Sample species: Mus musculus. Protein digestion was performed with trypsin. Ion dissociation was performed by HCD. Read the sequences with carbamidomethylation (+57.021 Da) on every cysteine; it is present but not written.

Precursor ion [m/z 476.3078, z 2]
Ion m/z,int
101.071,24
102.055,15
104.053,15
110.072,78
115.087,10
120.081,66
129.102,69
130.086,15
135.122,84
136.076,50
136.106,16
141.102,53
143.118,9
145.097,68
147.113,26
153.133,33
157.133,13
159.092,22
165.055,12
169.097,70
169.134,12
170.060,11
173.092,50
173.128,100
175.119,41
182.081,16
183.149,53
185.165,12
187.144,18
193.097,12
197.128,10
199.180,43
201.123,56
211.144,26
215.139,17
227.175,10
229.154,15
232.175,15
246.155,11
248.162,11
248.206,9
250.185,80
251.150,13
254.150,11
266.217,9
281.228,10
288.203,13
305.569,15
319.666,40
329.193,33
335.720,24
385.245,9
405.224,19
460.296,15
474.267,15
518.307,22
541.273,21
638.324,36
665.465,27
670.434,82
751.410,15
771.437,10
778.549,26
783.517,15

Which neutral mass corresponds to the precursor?
950.601 Da = 2 × (m/z − 1.00728).

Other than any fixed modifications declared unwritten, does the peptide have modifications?
Yes, it carries a heavy SILAC label on K9.

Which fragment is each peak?
153.133 -> y_1, 266.217 -> y_2, 460.296 -> y_4, 670.434 -> y_6, 335.720 -> y_6 2+, 783.517 -> y_7, 169.097 -> b_2, 135.122 -> y_1-H2O, 136.106 -> y_1-NH3, 248.206 -> y_2-H2O, 141.102 -> a_2, 405.224 -> internal PLGH, 518.307 -> internal PLGHI, 110.072 -> imm. H

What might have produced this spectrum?
APLPLGHIK[Label:13C(6)] [very strong]

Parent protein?
Leukotriene A-4 hydrolase (Lta4h, P24527), residues 511 to 519.

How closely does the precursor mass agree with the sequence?
The m/z should be 476.3077 in theory, so the error is +0.2 ppm.

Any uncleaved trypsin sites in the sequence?
None.

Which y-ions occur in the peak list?
y1, y2, y4, y6 and y7.